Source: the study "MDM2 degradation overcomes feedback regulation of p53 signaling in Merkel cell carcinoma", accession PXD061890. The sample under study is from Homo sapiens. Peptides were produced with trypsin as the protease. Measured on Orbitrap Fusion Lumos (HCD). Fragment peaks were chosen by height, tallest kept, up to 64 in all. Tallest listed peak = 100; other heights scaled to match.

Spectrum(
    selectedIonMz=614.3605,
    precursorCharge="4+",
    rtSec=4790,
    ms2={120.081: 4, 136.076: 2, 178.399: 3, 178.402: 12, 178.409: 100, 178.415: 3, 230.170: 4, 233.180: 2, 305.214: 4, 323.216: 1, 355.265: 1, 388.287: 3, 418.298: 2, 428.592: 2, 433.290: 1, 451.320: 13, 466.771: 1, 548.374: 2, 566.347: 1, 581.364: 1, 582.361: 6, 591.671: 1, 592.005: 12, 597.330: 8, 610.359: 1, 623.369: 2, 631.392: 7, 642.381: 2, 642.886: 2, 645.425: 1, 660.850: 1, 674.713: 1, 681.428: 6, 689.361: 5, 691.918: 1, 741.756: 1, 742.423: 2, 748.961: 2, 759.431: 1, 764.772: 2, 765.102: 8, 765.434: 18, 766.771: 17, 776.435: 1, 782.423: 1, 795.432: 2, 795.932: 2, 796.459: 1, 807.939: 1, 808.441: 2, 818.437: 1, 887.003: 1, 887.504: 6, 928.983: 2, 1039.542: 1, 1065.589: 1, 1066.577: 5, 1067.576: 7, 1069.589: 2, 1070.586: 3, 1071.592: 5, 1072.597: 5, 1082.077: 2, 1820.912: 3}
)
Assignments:
- 451.320: y1 +K[TMTpro]
- 582.361: y2 +M
- 681.428: y3 +V
- 796.459: y4 +D
- 1072.597: y6 +LY
- 795.432: y11(2+)
- 433.290: b2(2+) +[TMTpro]-K[TMTpro]Q
- 642.381: b6(2+)
- 691.918: b7(2+) +V
- 887.504: b10(2+) +LYD
- 136.076: immonium Y
- 305.214: whole tag
- 642.886: b6(2+) 13C
- 795.932: y11(2+) 13C
Call: [TMTpro]-K[TMTpro]QPALDVLYDVMK[TMTpro] plus a sodium ion in place of a proton (+21.982 Da), site not determined (low)